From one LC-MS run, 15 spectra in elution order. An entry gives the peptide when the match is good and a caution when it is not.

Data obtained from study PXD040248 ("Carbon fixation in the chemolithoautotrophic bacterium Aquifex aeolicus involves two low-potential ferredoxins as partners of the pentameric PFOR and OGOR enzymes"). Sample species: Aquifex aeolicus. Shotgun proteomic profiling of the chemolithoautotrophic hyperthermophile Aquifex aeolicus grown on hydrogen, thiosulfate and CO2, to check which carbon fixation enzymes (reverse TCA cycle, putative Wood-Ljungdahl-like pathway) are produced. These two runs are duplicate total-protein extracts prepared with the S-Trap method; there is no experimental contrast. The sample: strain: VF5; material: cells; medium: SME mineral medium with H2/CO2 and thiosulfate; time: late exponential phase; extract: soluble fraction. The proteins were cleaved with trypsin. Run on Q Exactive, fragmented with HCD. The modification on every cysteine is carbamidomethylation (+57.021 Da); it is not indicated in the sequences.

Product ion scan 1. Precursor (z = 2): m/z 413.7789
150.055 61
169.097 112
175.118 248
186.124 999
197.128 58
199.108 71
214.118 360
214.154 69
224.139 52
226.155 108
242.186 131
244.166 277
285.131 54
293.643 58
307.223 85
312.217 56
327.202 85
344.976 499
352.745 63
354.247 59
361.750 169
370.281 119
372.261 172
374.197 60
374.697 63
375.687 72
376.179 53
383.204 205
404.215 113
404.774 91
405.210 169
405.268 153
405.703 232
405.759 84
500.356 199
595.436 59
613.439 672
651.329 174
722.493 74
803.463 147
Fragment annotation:
ion	m/z
y2 +PK	244.166
y3 +K	372.261
y4 +K	500.356
y5 +I	613.439
y5(2+)	307.223
b2 +NV	214.118
b3 +I	327.202
y2-H2O	226.155
y3-H2O	354.247
a2	186.124
precursor-H2O(2+)	404.774
precursor-NH3(2+)	405.268
internal-IK	242.186
internal-IKK	370.281
Peptide call: NVIKKPK
Estimated probability: 0.60
Also possible: other (0.40)

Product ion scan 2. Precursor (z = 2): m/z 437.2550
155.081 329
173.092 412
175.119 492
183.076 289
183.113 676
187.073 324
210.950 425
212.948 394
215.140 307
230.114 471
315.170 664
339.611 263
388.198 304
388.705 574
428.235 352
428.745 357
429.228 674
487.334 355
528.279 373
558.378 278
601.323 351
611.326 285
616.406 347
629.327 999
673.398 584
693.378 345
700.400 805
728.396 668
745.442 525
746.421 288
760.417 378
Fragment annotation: none made
Peptide call: none found

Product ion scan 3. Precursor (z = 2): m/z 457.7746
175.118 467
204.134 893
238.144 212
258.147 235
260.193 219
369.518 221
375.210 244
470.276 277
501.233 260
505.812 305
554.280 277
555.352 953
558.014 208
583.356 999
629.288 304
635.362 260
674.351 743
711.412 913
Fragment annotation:
ion	m/z
y2 +GK	204.134
b4	470.276
b5 +L	583.356
b6 +Q	711.412
Peptide call: AREILQGK
Estimated probability: 0.55
Also possible: other (0.45)

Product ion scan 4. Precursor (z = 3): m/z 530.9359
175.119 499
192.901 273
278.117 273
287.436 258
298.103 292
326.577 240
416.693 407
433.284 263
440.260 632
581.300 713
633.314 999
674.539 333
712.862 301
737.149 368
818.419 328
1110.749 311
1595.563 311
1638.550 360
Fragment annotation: none made
Peptide call: no peptide assigned

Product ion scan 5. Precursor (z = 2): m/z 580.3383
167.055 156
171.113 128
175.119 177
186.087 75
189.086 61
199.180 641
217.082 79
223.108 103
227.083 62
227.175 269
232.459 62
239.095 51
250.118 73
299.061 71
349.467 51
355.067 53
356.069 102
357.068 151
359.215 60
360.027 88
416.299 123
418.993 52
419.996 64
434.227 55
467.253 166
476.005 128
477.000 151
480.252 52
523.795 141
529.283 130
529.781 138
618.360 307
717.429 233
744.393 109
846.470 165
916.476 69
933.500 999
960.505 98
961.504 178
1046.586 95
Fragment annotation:
ion	m/z
y1 +R	175.119
y9	933.500
y9(2+)	467.253
y10 +I	1046.586
y10(2+)	523.795
b2 +II	227.175
y9-NH3	916.476
a2	199.180
internal-IG	171.113
internal-ST	189.086
Peptide call: IIGSTASLELR
Estimated probability: 0.40
Also possible: other (0.60)

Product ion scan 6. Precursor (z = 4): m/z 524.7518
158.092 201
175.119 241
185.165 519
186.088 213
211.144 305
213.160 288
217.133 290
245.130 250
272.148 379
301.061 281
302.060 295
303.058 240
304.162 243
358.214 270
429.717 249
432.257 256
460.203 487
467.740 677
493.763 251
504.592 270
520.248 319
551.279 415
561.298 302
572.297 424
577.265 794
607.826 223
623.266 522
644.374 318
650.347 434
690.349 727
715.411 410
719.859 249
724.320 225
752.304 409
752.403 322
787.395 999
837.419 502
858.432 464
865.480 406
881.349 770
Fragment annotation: none made
Peptide call: no confident match

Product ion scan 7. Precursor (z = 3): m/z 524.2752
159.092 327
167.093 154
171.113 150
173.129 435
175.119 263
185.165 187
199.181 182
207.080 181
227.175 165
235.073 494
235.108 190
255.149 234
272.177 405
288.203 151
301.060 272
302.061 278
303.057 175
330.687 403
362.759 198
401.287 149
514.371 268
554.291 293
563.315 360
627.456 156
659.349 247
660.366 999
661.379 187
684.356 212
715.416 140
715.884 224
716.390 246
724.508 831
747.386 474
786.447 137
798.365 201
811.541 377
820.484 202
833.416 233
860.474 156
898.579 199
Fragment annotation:
ion	m/z
y1 +R	175.119
y5	563.315
y6 +P	660.366
y6(2+)	330.687
b6	798.365
Peptide call: YEDKVYIPSLSTR
Estimated probability: 0.80
Also possible: other (0.20)

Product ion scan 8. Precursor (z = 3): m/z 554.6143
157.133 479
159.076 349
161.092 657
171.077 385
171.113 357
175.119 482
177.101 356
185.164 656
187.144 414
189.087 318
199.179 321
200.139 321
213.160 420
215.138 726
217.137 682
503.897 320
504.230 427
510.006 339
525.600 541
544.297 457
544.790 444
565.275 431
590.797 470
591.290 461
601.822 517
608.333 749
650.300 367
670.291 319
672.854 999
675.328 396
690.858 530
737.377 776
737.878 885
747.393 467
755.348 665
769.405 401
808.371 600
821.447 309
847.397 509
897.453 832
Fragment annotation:
ion	m/z
y1 +R	175.119
y9(2+)	608.333
y10(2+) +E	672.854
y11(2+) +E	737.377
y12(3+) +T	525.600
b2 +ST	189.087
b2-H2O	171.077
a2	161.092
y11(2+) isotope	737.878
Peptide call: STEEKEFFSVFRR
Estimated probability: 0.90
Share of listed intensity explained: 29%; Order not fixed by the main ion series: K5-R12

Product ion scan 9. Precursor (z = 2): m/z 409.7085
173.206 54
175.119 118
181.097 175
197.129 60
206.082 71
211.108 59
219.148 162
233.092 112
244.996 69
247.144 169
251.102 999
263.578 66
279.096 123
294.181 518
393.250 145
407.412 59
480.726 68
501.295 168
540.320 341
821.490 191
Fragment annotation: none made
Peptide call: no peptide assigned

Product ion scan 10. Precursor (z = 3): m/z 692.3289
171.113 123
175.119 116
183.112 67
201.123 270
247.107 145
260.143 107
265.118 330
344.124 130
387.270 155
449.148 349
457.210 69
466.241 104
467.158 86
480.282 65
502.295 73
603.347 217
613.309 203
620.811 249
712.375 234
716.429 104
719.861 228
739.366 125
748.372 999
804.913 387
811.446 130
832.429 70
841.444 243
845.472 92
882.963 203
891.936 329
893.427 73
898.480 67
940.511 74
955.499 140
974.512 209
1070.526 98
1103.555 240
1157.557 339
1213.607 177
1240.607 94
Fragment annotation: none made
Peptide call: no reliable match

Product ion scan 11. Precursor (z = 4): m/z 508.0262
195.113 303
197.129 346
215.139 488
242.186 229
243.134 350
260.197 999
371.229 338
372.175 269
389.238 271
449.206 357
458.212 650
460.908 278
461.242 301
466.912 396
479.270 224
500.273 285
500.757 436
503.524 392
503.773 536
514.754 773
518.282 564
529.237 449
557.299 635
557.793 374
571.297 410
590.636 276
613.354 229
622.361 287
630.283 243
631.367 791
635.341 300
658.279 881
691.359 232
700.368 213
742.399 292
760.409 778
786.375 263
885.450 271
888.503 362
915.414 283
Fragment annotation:
ion	m/z
y2 +LK	260.197
y3 +E	389.238
b11(2+)	635.341
y2-H2O	242.186
y3-H2O	371.229
y4-NH3	500.273
y5-NH3	613.354
y6-NH3	742.399
b12-NH3(2+)	691.359
precursor-NH3(4+)	503.524
internal-LEE	372.175
precursor-NH3(4+) isotope	503.773
Peptide call: ALEEQIESLQKELQELK selected as M+1
Estimated probability: 0.35
Also possible: other (0.65)

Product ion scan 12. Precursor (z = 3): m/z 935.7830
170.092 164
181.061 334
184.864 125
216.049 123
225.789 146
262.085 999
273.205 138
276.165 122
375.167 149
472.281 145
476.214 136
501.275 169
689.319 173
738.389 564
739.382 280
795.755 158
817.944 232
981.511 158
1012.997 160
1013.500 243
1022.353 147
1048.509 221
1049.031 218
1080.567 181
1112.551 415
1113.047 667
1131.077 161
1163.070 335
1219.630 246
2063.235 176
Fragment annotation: none made
Peptide call: unassigned

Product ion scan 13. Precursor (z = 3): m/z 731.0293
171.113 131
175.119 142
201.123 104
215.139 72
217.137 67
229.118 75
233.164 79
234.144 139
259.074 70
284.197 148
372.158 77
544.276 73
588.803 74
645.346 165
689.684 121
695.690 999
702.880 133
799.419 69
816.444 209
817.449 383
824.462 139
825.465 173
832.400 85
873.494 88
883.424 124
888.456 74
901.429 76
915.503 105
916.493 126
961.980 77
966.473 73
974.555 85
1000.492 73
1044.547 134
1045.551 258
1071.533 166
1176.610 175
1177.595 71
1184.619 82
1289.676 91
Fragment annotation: none made
Peptide call: no peptide assigned

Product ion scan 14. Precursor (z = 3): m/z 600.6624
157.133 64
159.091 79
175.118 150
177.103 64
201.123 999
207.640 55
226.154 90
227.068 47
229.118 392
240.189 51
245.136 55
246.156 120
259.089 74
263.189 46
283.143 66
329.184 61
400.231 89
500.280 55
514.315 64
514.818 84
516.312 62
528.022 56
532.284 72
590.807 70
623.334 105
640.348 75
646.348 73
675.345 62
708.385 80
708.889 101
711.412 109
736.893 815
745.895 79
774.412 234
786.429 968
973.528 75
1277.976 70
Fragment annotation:
ion	m/z
y1 +R	175.118
y2 +A	246.156
y10(2+)	623.334
y12(2+) +GL	708.385
y13(2+) +G	736.893
y14(2+) +V	786.429
b2 +DI	229.118
a2	201.123
y12(2+) isotope	708.889
Peptide call: DIVGGLPRVEELFEAR
Estimated probability: 0.90
Share of listed intensity explained: 64%; Order not fixed by the main ion series: D1-I2, G5-L6, P7-E14

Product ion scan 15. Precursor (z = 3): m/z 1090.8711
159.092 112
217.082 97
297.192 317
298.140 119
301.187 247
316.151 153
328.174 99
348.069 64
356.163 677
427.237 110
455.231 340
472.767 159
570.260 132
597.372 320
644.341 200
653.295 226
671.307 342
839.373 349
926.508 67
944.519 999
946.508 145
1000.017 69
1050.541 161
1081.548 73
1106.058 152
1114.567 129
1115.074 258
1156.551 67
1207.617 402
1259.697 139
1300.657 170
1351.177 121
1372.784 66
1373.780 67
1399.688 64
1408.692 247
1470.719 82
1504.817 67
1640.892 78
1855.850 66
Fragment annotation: none made
Peptide call: unknown